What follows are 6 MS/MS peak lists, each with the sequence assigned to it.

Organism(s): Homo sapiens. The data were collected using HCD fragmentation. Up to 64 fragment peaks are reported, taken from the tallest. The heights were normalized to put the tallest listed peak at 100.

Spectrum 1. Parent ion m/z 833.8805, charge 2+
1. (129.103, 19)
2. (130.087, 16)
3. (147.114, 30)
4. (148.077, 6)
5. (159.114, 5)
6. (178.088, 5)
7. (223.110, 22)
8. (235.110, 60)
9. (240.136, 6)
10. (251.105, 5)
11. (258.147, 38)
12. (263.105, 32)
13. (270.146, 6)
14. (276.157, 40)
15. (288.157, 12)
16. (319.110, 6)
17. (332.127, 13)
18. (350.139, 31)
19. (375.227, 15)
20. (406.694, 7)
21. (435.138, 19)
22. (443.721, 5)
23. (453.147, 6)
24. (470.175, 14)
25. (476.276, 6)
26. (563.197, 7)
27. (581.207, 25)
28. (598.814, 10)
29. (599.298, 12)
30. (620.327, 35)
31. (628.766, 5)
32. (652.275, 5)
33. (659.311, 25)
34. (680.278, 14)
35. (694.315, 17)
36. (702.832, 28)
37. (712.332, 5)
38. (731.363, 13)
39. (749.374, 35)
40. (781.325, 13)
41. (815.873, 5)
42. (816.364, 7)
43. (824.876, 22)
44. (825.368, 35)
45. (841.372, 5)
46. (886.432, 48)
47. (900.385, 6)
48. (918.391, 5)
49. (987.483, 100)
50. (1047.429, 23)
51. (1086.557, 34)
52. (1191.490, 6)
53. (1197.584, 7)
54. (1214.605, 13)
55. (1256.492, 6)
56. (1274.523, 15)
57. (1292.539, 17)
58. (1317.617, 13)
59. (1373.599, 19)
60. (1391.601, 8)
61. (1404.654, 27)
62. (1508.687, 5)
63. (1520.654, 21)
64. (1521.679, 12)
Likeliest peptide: [Acetyl]-YSC[Carbamidomethyl]QVTHEGSTVEK - high, 99%
Backbone bonds with an ion: 10 of 13
Annotated peaks:
147.114,y1
276.157,y2
375.227,y3
476.276,y4
620.327,y6
749.374,y7
886.432,y8
443.721,y8²⁺
987.483,y9
1086.557,y10
1214.605,y11
453.147,b3
581.207,b4
680.278,b5
781.325,b6
918.391,b7
1047.429,b8
1191.490,b10
1292.539,b11
1391.601,b12
1520.654,b13
129.103,y1-H2O
130.087,y1-NH3
258.147,y2-H2O
731.363,y7-H2O
1197.584,y11-NH3
599.298,y11-NH3²⁺
435.138,b3-H2O
563.197,b4-H2O
1274.523,b11-H2O
1373.599,b12-H2O
178.088,a1
824.876,p-H2O²⁺
825.368,p-NH3²⁺
270.146,internal-STV-H2O
288.157,internal-STV

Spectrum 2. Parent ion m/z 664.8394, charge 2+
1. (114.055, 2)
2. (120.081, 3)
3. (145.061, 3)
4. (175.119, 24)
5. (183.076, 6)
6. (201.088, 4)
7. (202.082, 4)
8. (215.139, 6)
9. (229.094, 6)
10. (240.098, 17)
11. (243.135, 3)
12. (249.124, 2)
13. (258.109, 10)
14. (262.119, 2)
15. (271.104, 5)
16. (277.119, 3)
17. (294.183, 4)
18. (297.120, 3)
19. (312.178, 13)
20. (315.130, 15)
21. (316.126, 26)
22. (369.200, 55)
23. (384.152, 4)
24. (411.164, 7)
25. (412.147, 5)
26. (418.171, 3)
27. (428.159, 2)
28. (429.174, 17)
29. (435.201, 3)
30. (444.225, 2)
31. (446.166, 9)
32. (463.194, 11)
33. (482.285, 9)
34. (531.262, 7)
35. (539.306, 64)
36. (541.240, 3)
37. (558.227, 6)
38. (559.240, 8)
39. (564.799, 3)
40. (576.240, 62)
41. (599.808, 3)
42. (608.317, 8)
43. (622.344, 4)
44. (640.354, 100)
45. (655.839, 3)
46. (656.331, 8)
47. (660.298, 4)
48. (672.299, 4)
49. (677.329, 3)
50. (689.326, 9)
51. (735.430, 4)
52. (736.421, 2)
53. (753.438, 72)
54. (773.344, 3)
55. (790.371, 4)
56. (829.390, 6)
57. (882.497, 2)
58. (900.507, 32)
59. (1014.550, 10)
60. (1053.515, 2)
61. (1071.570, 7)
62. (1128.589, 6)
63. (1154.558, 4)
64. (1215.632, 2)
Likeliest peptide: [Acetyl]-ASGGNFLTGLGHR - high, 99%
Backbone bonds with an ion: 12 of 12
Organism: Homo sapiens
Annotated peaks:
175.119,y1
312.178,y2
369.200,y3
482.285,y4
539.306,y5
640.354,y6
753.438,y7
900.507,y8
1014.550,y9
1071.570,y10
1128.589,y11
564.799,y11²⁺
1215.632,y12
608.317,y12²⁺
114.055,b1
201.088,b2
258.109,b3
315.130,b4
429.174,b5
576.240,b6
689.326,b7
790.371,b8
1154.558,b12
622.344,y6-H2O
735.430,y7-H2O
882.497,y8-H2O
599.808,y12-NH3²⁺
183.076,b2-H2O
240.098,b3-H2O
297.120,b4-H2O
411.164,b5-H2O
412.147,b5-NH3
558.227,b6-H2O
672.299,b7-NH3
773.344,b8-NH3
829.390,b9-H2O
655.839,p-H2O²⁺
656.331,p-NH3²⁺
145.061,internal-SG
202.082,internal-SGG
215.139,internal-LT
229.094,internal-GGN
262.119,internal-NF
316.126,internal-SGGN
120.081,imm. F

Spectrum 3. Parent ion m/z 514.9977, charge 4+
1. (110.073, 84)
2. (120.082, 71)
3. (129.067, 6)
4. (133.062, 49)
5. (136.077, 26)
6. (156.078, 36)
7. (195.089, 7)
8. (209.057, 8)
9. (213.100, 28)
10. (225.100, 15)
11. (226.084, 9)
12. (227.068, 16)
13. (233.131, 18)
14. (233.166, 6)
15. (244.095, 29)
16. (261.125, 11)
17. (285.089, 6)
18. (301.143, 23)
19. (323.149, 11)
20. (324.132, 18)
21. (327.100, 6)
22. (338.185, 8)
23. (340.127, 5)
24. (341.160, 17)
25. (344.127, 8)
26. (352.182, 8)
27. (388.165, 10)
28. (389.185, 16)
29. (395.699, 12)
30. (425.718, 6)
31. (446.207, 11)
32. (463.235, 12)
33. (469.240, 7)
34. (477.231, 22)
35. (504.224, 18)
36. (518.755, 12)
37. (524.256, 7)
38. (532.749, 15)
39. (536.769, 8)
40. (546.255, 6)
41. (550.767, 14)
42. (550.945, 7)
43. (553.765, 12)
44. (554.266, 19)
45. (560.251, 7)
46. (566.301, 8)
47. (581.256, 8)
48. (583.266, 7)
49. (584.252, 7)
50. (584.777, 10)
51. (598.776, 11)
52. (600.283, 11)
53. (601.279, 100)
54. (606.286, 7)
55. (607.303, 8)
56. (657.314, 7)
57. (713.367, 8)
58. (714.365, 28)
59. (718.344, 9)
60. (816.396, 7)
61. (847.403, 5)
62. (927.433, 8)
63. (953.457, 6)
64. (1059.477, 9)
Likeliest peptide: DQYSHLLSDHFLPYQGH - high, 99%
Backbone bonds with an ion: 10 of 16
Organism: Homo sapiens
Annotated peaks:
156.078,y1
213.100,y2
341.160,y3
504.224,y4
601.279,y5
301.143,y5²⁺
714.365,y6
550.945,y14³⁺
244.095,b2
1059.477,b9
598.776,b10²⁺
195.089,y2-H2O
323.149,y3-H2O
324.132,y3-NH3
584.252,y5-NH3
226.084,b2-H2O
227.068,b2-NH3
927.433,b8-NH3
225.100,internal-SH
233.131,internal-PY-CO
261.125,internal-PY
338.185,internal-SHL
340.127,internal-SDH
388.165,internal-YSH
389.185,internal-PYQ
446.207,internal-PYQG
110.073,imm. H
120.082,imm. F
136.077,imm. Y

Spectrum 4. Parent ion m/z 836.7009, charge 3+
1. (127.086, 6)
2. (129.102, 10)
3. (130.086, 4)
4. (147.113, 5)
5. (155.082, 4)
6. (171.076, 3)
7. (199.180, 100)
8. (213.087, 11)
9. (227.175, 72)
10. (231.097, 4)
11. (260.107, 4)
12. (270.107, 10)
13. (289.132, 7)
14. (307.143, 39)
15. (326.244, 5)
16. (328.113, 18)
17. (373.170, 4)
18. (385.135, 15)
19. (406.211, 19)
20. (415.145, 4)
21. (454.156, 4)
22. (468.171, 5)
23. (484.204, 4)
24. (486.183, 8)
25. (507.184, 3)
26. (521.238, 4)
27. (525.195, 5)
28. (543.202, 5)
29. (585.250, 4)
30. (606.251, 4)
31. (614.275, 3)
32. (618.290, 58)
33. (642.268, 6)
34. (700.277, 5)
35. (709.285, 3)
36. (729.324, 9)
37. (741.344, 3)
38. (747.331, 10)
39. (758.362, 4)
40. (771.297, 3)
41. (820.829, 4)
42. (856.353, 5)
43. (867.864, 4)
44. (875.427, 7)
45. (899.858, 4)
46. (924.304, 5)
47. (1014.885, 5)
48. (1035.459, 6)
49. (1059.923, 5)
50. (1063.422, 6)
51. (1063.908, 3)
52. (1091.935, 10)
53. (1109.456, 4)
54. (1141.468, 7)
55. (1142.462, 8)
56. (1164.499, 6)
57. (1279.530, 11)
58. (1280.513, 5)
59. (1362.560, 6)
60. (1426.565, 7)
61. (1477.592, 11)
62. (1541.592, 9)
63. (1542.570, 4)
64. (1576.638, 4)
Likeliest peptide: IIVGPDDSAVDM[Oxidation]DEC[Carbamidomethyl]KEPDVC[Carbamidomethyl]K - high, 99%
Backbone bonds with an ion: 19 of 21
Organism: Homo sapiens
Annotated peaks:
147.113,y1
307.143,y2
406.211,y3
521.238,y4
618.290,y5
747.331,y6
875.427,y7
1035.459,y8
1164.499,y9
1279.530,y10
1426.565,y11
1541.592,y12
771.297,y12²⁺
820.829,y13²⁺
856.353,y14²⁺
899.858,y15²⁺
1014.885,y17²⁺
1063.422,y18²⁺
1091.935,y19²⁺
1141.468,y20²⁺
227.175,b2
326.244,b3
129.102,y1-H2O
130.086,y1-NH3
289.132,y2-H2O
729.324,y6-H2O
1362.560,y11-CH4SO
1477.592,y12-CH4SO
867.864,y15-CH4SO²⁺
199.180,a2
127.086,internal-GP-CO
155.082,internal-GP
213.087,internal-PD
260.107,internal-VC[Carbamidomethyl]
270.107,internal-GPD
328.113,internal-PDD
373.170,internal-DSAV
385.135,internal-GPDD
415.145,internal-PDDS
486.183,internal-PDDSA
585.250,internal-PDDSAV

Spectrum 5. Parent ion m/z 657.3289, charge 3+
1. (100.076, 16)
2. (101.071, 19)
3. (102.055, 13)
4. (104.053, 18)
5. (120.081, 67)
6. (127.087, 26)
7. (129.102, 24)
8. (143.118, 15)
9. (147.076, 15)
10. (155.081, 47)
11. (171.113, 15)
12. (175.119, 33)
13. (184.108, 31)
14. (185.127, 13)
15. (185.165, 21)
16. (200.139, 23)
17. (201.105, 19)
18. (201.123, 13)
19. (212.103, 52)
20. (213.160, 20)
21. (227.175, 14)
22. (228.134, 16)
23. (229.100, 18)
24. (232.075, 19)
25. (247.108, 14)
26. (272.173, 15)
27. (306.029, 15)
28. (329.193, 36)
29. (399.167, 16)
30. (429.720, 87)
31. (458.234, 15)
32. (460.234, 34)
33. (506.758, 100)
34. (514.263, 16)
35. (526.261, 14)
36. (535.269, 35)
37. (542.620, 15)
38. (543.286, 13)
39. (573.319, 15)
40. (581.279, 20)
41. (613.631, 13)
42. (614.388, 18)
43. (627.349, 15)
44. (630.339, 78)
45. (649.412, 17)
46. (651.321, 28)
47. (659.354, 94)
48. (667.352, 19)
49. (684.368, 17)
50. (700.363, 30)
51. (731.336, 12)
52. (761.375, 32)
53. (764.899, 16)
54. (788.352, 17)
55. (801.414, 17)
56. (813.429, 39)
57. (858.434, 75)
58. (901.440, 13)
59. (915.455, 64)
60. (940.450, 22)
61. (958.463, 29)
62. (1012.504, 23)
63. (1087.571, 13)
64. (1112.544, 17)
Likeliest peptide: [Gln->pyro-Glu]-QYDGKGVGLGPGPMGLMGPR - high, 99%
Backbone bonds with an ion: 13 of 19
Organism: Homo sapiens
Annotated peaks:
175.119,y1
272.173,y2
329.193,y3
460.234,y4
573.319,y5
630.339,y6
761.375,y7
858.434,y8
429.720,y8²⁺
915.455,y9
458.234,y9²⁺
1012.504,y10
506.758,y10²⁺
535.269,y11²⁺
731.336,b7
788.352,b8
901.440,b9
958.463,b10
1112.544,b12
940.450,b10-H2O
247.108,a2
651.321,p-H2O³⁺
127.087,internal-GP-CO
143.118,internal-GL-CO
155.081,internal-GP
171.113,internal-GL
201.105,internal-PM-CO
212.103,internal-GPG
228.134,internal-GLG
229.100,internal-PM
101.071,imm. Q
104.053,imm. M

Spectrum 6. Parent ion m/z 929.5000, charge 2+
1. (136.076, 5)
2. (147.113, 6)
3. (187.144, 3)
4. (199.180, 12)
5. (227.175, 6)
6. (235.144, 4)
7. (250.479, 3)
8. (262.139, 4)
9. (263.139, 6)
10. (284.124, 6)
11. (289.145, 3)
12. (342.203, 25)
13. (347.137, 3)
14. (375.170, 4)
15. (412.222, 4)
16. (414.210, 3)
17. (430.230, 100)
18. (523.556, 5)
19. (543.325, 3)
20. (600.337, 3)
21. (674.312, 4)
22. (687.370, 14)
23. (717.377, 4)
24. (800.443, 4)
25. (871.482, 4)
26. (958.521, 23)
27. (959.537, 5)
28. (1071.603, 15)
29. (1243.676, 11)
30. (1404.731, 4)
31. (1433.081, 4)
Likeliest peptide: ILDLC[Carbamidomethyl]TALSALSGIPADK - high, 99%
Backbone bonds with an ion: 11 of 17
Organism: Homo sapiens
Annotated peaks:
147.113,y1
262.139,y2
430.230,y4
600.337,y6
687.370,y7
800.443,y8
871.482,y9
958.521,y10
1071.603,y11
227.175,b2
342.203,b3
412.222,y4-H2O
199.180,a2
284.124,internal-PAD
375.170,internal-LC[Carbamidomethyl]T